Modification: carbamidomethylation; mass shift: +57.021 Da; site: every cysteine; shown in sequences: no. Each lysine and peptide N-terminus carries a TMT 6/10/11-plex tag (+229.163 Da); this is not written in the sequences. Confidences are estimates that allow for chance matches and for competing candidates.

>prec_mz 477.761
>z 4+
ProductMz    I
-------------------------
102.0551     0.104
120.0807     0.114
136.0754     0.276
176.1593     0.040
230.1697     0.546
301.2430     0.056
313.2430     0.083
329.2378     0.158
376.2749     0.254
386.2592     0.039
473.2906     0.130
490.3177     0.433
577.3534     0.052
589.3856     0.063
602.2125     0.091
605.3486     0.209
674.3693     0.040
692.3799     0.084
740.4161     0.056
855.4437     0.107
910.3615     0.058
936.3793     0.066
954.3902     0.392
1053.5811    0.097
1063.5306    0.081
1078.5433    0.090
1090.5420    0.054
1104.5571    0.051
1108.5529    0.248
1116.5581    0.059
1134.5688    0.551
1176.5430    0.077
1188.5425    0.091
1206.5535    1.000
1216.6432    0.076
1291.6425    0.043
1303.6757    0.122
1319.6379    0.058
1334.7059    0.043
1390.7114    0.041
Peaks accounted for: 376.2749 y1; 490.3177 y2; 589.3856 y3; 1216.6432 y8; 1303.6757 y9; 329.2378 b1; 605.3486 b3; 692.3799 b4; 855.4437 b5; 1053.5811 b7; 1206.5535 b8; 1319.6379 b9; 473.2906 y2-NH3; 674.3693 b4-H2O; 1188.5425 b8-H2O; 301.2430 a1; 577.3534 a3; 1291.6425 a9; 102.0551 immonium E; 120.0807 immonium F; 136.0754 immonium Y; 230.1697 tag ion
Rank 1: VFESYVVDLVNK with a calcium ion in place of two protons (+37.947 Da) (unlocalised)
Assignment confidence: 90%
From protein: Tudor domain-containing protein (NEMVEDRAFT_v1g246510, A7SP53)
Organism: Nematostella vectensis

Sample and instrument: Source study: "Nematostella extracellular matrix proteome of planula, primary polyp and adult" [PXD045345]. The sample material stems from Nematostella vectensis. The sample: material: decellularized mesoglea (extracellular matrix). Proteolysis was carried out with trypsin. Spectrometer: Q Exactive.